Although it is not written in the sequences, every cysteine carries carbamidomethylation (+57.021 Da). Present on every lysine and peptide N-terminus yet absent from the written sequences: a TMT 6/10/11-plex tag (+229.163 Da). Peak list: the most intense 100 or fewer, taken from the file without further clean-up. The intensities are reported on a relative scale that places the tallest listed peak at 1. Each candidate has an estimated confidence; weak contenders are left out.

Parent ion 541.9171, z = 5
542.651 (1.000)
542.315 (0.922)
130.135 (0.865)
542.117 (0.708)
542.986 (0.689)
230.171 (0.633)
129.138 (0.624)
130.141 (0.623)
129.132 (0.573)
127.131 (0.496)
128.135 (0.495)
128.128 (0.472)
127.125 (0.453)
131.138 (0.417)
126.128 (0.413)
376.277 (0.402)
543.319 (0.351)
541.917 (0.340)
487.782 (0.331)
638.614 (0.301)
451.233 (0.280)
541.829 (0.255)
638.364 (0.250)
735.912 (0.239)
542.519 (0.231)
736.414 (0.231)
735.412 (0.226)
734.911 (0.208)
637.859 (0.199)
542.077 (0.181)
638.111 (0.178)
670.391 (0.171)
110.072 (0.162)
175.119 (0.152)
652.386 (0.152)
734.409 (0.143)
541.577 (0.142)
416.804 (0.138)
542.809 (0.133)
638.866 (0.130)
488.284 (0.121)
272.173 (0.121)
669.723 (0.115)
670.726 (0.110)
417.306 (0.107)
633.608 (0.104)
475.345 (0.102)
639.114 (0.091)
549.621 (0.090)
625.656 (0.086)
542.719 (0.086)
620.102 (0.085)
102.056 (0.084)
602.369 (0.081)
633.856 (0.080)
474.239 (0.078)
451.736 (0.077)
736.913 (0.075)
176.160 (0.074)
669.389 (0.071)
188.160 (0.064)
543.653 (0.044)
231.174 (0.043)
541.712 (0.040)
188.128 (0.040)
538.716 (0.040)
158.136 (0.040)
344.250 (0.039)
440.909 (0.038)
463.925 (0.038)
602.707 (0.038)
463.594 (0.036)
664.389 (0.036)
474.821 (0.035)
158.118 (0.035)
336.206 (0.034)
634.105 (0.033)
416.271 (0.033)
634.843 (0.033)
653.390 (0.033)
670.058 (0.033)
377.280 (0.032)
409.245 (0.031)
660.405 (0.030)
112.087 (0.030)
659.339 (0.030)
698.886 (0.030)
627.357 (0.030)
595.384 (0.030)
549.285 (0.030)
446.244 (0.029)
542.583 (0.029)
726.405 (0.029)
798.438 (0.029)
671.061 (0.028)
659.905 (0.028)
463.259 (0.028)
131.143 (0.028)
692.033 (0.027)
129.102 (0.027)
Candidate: RPSESDKEEELDKVK
Confidence: almost certain, 99%
Not ruled out: none found
Mods: only the fixed ones
Theoretical neutral mass: 2704.5418 Da
Precursor mass error: +2.7 ppm
Share of listed intensity explained: 56%
Bonds covered: 8 of 14
Protein match: A-kinase anchor protein 12 (Akap12, Q9WTQ5)
Matched peaks:
ion	m/z
precursor^5 M+2	542.315
tag reporter	130.135
precursor^5 M+1	542.117
tag ion	230.171
tag reporter	129.138
tag reporter	130.141
tag reporter	129.132
tag reporter	127.131
tag reporter	128.135
tag reporter	128.128
tag reporter	127.125
tag reporter	131.138
tag reporter	126.128
y1	376.277
precursor^5	541.917
b6++	451.233
precursor^5 M+3	542.519
y3++	416.804
y11+++	669.723
y3++ M+1	417.306
y2	475.345
Imm-E	102.056
y9+++	602.369
b6++ M+1	451.736
tag ion M+1	231.174
b8+++ M+2	463.925
y9+++ M+1	602.707
b8+++ M+1	463.594
y11+++ M+1	670.058
y1 M+1	377.280
y7++ M+1	660.405
Imm-R-NH3	112.087
y6++	595.384
b10+++	549.285
y7++	659.905
b8+++	463.259
tag reporter	131.143

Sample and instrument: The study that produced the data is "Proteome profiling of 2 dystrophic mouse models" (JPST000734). In terms of species, the sample is from Mus musculus. Conditions of this sample: strain: C57BL/6 background; material: tibialis anterior muscle; health: mixed: healthy and Duchenne muscular dystrophy models; time: 80 weeks of age; multiplexed genotypes: wild type, mdx, mdx52 (3 mice each); fraction: IEF fraction 72. The proteins had been digested by trypsin. Mass spectrometer: Q Exactive. Fragmentation method: HCD.